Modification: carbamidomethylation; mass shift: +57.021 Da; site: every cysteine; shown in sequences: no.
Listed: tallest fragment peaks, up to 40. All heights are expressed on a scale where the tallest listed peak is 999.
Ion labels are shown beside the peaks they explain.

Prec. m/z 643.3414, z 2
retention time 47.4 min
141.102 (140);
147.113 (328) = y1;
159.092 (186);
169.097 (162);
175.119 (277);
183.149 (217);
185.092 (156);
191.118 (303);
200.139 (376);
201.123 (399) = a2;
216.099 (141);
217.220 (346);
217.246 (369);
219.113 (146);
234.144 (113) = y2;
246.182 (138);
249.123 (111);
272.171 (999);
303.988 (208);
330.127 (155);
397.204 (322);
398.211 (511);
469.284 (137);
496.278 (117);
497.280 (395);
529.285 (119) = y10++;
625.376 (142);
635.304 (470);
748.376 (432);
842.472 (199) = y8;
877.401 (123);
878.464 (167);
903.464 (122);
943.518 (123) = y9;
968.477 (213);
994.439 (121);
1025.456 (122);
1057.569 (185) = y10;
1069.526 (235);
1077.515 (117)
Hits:
* DLNTSLHLASSK [probable, 90%]
PTMs: none
Elemental formula: C54H92N16O20
Theoretical neutral mass: 1284.6674 Da
Matched intensity: 15%
Bonds covered: 5 of 11
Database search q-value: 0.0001
From protein: Ankyrin repeat domain 44 (ANKRD44, A0ABI0P6T0)
Precursor neutral mass: 1284.668 Da
Order not fixed by the main ion series: D1-L2, S5-S10

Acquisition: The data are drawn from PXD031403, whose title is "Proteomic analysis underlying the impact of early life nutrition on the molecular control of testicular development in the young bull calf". Organism of origin: Bos taurus. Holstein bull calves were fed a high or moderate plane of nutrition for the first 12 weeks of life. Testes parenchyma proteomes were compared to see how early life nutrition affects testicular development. The sample: material: testes parenchyma. The protein sample was treated with trypsin for digestion. Measured on Q Exactive (HCD).